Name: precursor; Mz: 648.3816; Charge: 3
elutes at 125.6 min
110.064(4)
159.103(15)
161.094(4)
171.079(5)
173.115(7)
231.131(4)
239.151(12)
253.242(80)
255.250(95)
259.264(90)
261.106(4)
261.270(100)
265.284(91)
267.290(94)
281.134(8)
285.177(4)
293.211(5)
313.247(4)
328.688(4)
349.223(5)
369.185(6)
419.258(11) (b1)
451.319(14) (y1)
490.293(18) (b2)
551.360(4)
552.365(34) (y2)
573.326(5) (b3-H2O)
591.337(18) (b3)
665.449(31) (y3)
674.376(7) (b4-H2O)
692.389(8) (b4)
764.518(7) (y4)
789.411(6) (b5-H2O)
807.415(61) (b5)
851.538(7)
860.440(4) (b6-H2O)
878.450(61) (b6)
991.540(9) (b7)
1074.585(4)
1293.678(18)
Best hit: (+304.21)-NATTDALTSVLTK(+304.21) (very strong, 99%)
Modifications: a TMTpro tag on the N-terminus and a TMTpro tag on K13 | Theoretical neutral mass: 1942.1232 Da | Precursor mass error: -0.1 ppm | Share of listed intensity explained: 30% | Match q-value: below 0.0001 | Precursor neutral mass: 1942.123 Da | Stretches of unproven order: T8-S9

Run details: This sample is of Cricetulus griseus origin. Conditions of this sample: run type: fraction series; strain: CHO-K1 GS; material: cells; extract: tryptic peptides, high pH reversed-phase fraction; fraction: fraction 3. Digest: trypsin. The mass spectrometer used for acquisition was timsTOF Pro.